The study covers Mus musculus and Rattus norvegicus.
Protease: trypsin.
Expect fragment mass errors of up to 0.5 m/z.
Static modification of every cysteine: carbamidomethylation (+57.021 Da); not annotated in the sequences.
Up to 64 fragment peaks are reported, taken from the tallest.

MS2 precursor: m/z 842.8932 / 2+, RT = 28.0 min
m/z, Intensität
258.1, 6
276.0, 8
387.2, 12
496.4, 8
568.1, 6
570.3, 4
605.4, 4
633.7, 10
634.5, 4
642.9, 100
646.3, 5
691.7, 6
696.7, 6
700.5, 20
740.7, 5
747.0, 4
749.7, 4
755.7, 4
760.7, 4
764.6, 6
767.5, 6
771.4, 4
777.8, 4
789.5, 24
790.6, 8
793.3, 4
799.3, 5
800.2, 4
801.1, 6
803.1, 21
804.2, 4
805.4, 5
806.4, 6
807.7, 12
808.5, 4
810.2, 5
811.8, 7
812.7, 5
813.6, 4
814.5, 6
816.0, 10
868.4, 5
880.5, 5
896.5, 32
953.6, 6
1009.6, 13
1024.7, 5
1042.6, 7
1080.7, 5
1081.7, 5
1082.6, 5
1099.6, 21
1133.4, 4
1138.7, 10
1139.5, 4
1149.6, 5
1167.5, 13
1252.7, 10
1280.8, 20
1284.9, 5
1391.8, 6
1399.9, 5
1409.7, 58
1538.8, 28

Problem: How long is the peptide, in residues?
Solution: It contains 15 residues.

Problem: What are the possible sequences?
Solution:
1) [Formyl]-QEDGQGPRPSSIEEK (90%)

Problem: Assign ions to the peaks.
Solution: 276.0 (y2) | 387.2 (y3-H2O) | 605.4 (y5) | 633.7 (y12-H2O^2+) | 642.9 (y12^2+) | 700.5 (y13^2+) | 771.4 (y7-H2O) | 789.5 (y7) | 790.6 (y7 M+1) | 868.4 (a8) | 896.5 (b8) | 1024.7 (y9-H2O) | 1042.6 (y9) | 1080.7 (b10) | 1082.6 (y10-NH3) | 1099.6 (y10) | 1149.6 (b11-H2O) | 1167.5 (b11) | 1252.7 (a12) | 1280.8 (b12) | 1284.9 (y12) | 1391.8 (b13-H2O) | 1399.9 (y13) | 1409.7 (b13) | 1538.8 (b14)

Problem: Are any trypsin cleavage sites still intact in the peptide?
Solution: Count: 0.

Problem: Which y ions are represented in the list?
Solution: y2, y5, y7, y9, y10, y12 and y13.

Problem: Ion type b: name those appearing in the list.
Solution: b8, b10, b11, b12, b13 and b14.